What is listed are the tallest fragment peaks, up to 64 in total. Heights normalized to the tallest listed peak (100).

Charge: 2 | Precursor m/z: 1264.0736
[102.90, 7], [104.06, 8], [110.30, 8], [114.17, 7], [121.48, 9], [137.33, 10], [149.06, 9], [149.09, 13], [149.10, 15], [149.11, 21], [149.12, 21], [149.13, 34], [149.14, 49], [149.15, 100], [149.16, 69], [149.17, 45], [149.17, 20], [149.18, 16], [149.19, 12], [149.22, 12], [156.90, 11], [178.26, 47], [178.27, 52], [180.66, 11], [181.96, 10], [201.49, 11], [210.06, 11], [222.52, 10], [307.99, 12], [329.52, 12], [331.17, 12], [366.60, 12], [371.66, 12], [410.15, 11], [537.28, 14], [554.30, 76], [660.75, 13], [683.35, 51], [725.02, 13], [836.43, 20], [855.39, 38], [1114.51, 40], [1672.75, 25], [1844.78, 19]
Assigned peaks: 537.28 y5-NH3, 554.30 y5, 683.35 y6, 836.43 b4, 855.39 y8, 1114.51 b6, 1672.75 b11, 1844.78 b13
Best match: [TMTpro]-MREDYDSVEQDGDEPGPQR
Match probability: 90%
Molecular formula: C97[13C]7H160N28[15N]2O41S | Error: +2.9 ppm | Bond coverage: 5 of 18 | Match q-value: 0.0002 | Organism: Mus musculus

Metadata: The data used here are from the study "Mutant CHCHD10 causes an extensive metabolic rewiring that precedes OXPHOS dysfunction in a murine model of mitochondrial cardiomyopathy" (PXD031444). The biological material was derived from Mus musculus. The proteins underwent trypsin digestion. The peptide ions were fragmented by HCD; the mass spectrometer was Orbitrap Fusion Lumos.